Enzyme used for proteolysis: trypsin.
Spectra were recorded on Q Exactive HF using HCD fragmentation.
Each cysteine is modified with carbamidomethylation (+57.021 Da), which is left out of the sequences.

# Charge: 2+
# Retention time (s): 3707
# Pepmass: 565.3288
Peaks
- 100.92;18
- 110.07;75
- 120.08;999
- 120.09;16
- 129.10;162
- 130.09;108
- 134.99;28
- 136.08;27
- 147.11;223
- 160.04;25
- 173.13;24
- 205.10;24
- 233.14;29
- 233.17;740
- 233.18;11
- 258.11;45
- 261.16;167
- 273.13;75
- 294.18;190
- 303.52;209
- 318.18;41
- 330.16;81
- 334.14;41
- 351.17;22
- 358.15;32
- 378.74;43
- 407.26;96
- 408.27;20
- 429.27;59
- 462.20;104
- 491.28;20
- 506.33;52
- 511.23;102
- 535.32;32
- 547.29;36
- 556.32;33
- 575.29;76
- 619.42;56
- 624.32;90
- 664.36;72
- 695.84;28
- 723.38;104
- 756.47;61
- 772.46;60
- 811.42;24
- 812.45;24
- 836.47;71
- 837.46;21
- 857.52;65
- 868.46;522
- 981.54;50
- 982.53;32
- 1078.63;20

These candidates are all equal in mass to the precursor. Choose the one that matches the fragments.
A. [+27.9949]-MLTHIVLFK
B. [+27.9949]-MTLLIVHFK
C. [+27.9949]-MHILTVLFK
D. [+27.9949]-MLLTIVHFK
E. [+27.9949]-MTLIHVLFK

A = [+27.9949]-MLTHIVLFK.

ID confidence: high, 85%
Fragment matches:
  110.07 H immonium
  120.08 F immonium
  129.10 y1-H2O
  130.09 y1-NH3
  147.11 y1
  160.04 b1
  233.17 int LF-CO
  261.16 int LF
  273.13 b2
  294.18 y2
  378.74 y6++
  407.26 y3
  429.27 y7++
  506.33 y4
  511.23 b4
  556.32 prec-H2O++
  619.42 y5
  624.32 b5
  723.38 b6
  756.47 y6
  836.47 b7
  857.52 y7